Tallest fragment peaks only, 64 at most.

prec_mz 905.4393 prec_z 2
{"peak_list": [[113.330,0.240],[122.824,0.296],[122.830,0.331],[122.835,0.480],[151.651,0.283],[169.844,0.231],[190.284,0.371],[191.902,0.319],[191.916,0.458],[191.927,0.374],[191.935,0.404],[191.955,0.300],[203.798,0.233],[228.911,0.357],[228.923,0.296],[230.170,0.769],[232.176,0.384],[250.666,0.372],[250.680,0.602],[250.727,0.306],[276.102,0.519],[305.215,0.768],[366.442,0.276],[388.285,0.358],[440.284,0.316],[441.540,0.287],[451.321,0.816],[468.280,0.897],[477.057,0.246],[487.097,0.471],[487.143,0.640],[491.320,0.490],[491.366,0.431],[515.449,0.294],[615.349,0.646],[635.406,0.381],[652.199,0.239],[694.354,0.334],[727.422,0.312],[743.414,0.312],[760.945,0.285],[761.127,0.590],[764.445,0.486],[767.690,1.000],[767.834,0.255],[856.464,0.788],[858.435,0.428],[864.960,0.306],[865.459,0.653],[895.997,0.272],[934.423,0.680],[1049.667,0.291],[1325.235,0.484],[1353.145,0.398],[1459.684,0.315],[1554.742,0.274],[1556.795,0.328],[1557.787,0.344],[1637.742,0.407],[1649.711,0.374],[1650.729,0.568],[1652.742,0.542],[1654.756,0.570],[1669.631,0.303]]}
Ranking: {"[TMTpro]-YFQDEEY[Phospho]K[TMTpro]": "near certain, 99%"}
Elemental formula: C68[13C]14H119N12[15N]4O27P
Calculated mass: 1808.8519 Da
Species: Mus musculus
Measured neutral mass: 1808.864 Da
Assignments:
  451.321 y1
  694.354 y2
  468.280 b1
  615.349 b2
  743.414 b3
  858.435 b4
  934.423 y4-H2O
  440.284 a1
  305.215 intact tag

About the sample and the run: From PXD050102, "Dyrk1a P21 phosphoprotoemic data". This one is from Mus musculus. The sample: material: whole brain; time: postnatal day 21; extract: phosphopeptide immunoaffinity enrichment. The proteins were cleaved with trypsin. Spectra were recorded on Orbitrap Fusion using HCD fragmentation.